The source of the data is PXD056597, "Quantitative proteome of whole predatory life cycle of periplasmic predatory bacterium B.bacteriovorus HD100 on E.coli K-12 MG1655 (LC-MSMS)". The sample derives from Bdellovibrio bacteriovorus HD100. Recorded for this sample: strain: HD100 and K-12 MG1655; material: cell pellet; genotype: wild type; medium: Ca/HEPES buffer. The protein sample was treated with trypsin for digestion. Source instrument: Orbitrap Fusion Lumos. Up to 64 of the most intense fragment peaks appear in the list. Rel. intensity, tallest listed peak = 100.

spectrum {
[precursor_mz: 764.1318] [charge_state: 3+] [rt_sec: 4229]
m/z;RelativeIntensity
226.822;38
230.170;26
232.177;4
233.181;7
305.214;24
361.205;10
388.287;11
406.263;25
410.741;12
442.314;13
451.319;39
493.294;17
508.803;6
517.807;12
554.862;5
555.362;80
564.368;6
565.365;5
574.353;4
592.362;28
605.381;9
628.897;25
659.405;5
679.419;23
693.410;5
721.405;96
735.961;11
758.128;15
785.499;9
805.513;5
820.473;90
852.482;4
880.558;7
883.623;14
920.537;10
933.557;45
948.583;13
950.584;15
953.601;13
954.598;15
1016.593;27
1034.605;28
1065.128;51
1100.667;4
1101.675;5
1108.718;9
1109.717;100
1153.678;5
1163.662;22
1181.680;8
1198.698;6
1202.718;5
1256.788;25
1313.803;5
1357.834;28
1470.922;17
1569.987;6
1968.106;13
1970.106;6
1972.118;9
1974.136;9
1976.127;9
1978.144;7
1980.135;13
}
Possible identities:
1. (+304.21)-TSVEVITFPEK(+304.21)K(+304.21) [secure, 99%]
Modified residues: a TMTpro tag on the N-terminus, a TMTpro tag on K11 and a TMTpro tag on K12 | Monoisotopic mass: 2289.3766 Da | Precursor mass error: -1.3 ppm | Backbone bonds with an ion: 10 of 11 | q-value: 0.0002 | Species: Bdellovibrio bacteriovorus | Measured neutral mass: 2289.374 Da | Residues the ladder does not order: P9-E10
What each peak is:
ion	m/z
intact tag	305.214
b1	406.263
y2²⁺	442.314
y1	451.319
b2	493.294
y4²⁺	555.362
a3	564.368
b3-H2O	574.353
b3	592.362
y5²⁺	628.897
int(PEK(+304.21))	659.405
y6²⁺	679.419
a4	693.410
b4	721.405
y7²⁺	735.961
prec-H2O³⁺	758.128
y8²⁺	785.499
b5	820.473
y2	883.623
b11²⁺	920.537
b6	933.557
b7-H2O	1016.593
b7	1034.605
y4	1109.717
a8	1153.678
b8-H2O	1163.662
b8	1181.680
y5	1256.788
y6	1357.834
y7	1470.922
y8	1569.987